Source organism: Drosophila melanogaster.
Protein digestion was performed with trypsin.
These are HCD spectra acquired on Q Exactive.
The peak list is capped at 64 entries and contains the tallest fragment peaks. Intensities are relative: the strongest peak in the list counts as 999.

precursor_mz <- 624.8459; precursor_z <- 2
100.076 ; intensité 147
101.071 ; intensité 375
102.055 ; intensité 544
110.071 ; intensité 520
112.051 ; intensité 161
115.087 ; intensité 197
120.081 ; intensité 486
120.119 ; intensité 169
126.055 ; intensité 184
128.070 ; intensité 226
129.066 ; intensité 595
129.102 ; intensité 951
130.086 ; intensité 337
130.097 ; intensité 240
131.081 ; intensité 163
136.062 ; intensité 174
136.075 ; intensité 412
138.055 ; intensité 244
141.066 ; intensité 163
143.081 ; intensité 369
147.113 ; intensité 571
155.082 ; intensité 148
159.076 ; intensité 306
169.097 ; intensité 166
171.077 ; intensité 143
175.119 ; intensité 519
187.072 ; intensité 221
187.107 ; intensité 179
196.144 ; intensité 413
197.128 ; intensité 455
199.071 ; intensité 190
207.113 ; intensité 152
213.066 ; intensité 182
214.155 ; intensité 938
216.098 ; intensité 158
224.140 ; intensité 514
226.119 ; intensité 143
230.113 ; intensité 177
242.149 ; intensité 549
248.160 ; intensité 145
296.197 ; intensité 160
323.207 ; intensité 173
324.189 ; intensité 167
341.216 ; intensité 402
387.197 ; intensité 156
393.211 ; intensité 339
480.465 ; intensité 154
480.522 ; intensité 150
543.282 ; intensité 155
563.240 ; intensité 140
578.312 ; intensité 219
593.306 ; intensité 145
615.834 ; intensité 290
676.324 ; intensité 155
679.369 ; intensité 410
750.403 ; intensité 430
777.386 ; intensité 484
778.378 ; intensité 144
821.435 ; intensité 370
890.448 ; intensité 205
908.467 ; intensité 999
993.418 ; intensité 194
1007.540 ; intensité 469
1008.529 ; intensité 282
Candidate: QLVSAATGTTATK (firm, 99%)
Molecular formula: C52H93N15O20
Precursor mass error: +4.1 ppm
Cleavages seen: 8 of 12
Organism: Drosophila melanogaster
Precursor neutral mass: 1247.677 Da
Annotation:
100.076 ; intensité 147 (?)
101.071 ; intensité 375 (a1)
102.055 ; intensité 544 (?)
110.071 ; intensité 520 (?)
112.051 ; intensité 161 (?)
115.087 ; intensité 197 (?)
120.081 ; intensité 486 (?)
120.119 ; intensité 169 (?)
126.055 ; intensité 184 (?)
128.070 ; intensité 226 (?)
129.066 ; intensité 595 (?)
129.102 ; intensité 951 (y1-18)
130.086 ; intensité 337 (y1-17)
130.097 ; intensité 240 (?)
131.081 ; intensité 163 (?)
136.062 ; intensité 174 (?)
136.075 ; intensité 412 (?)
138.055 ; intensité 244 (?)
141.066 ; intensité 163 (?)
143.081 ; intensité 369 (?)
147.113 ; intensité 571 (y1)
155.082 ; intensité 148 (?)
159.076 ; intensité 306 (?)
169.097 ; intensité 166 (?)
171.077 ; intensité 143 (?)
175.119 ; intensité 519 (?)
187.072 ; intensité 221 (?)
187.107 ; intensité 179 (?)
196.144 ; intensité 413 (?)
197.128 ; intensité 455 (?)
199.071 ; intensité 190 (?)
207.113 ; intensité 152 (?)
213.066 ; intensité 182 (?)
214.155 ; intensité 938 (a2)
216.098 ; intensité 158 (?)
224.140 ; intensité 514 (b2-18)
226.119 ; intensité 143 (?)
230.113 ; intensité 177 (internal SAA)
242.149 ; intensité 549 (b2)
248.160 ; intensité 145 (y2)
296.197 ; intensité 160 (?)
323.207 ; intensité 173 (b3-18)
324.189 ; intensité 167 (b3-17)
341.216 ; intensité 402 (b3)
387.197 ; intensité 156 (?)
393.211 ; intensité 339 (?)
480.465 ; intensité 154 (?)
480.522 ; intensité 150 (?)
543.282 ; intensité 155 (?)
563.240 ; intensité 140 (?)
578.312 ; intensité 219 (y6)
593.306 ; intensité 145 (?)
615.834 ; intensité 290 (prec-18(2+))
676.324 ; intensité 155 (?)
679.369 ; intensité 410 (y7)
750.403 ; intensité 430 (y8)
777.386 ; intensité 484 (?)
778.378 ; intensité 144 (?)
821.435 ; intensité 370 (y9)
890.448 ; intensité 205 (y10-18)
908.467 ; intensité 999 (y10)
993.418 ; intensité 194 (?)
1007.540 ; intensité 469 (y11)
1008.529 ; intensité 282 (?)